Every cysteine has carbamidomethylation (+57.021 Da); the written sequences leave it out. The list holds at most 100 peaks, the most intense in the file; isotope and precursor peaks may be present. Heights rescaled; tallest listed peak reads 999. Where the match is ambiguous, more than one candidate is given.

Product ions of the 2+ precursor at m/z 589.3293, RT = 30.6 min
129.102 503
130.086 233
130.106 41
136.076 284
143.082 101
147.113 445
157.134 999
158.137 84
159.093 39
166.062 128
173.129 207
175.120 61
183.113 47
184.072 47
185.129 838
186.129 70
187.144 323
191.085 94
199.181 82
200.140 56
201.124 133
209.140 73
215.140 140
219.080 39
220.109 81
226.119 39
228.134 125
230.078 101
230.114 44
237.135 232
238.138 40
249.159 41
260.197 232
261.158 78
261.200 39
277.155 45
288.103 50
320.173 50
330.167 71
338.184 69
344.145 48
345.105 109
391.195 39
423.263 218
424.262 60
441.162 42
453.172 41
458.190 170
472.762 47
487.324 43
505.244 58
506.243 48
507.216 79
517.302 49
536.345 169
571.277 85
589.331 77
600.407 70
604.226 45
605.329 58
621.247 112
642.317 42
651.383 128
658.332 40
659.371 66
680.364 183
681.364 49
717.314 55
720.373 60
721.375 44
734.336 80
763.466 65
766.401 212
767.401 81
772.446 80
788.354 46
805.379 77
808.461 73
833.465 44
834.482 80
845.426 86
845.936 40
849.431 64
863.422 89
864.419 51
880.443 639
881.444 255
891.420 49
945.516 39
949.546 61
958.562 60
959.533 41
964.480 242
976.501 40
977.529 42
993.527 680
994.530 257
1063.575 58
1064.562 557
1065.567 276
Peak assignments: y1 +K 147.113 | y2 +I 260.197 | y3 +Y 423.263 | y4 +L 536.345 | y6 +DD 766.401 | y7 +N 880.443 | y8 +L 993.527 | y9 +A 1064.562 | b2 +IA 185.129 | b6 642.317 | y1-H2O 129.102 | y1-NH3 130.086 | y7-NH3 863.422 | y8-NH3 976.501 | a2 157.134 | prec(2+) 589.331 | int. LN-CO 200.140 | int. LN 228.134 | int. ND 230.078 | int. LY-CO 249.159 | int. LY 277.155 | int. DDL 344.145 | int. NDD 345.105 | int. LNDD 458.190 | imm. Y 136.076 | y1-H2O 13C 130.106 | a2 13C 158.137 | y2 13C 261.200 | y3 13C 424.262 | y6 13C 767.401 | y7-NH3 13C 864.419 | y7 13C 881.444 | y8 13C 994.530 | y9 13C 1065.567
Proposed sequence: IALNDDLYIK 0.99
PTMs: none
Elemental formula: C54H88N12O17
Backbone bonds with an ion: 8 of 9
Neutral mass: 1176.644 Da
Another precursor seems to contribute: VHTVLISTQHAEDIKYEQLK (4+), giving b2 237.135 | b3 338.184 | y4 517.302 | y5 680.364 | y6 808.461

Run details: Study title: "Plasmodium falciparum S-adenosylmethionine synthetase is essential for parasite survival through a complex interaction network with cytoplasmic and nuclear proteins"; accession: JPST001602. Experimental condition: organism: Plasmodium falciparum; strain: NF54; extract: streptavidin pull-down of biotinylated proteins; method: nanoLC-MS/MS Orbitrap Exploris 480 DDA positive mode. Enzymatic digestion was performed using trypsin. Method used for fragmentation: HCD.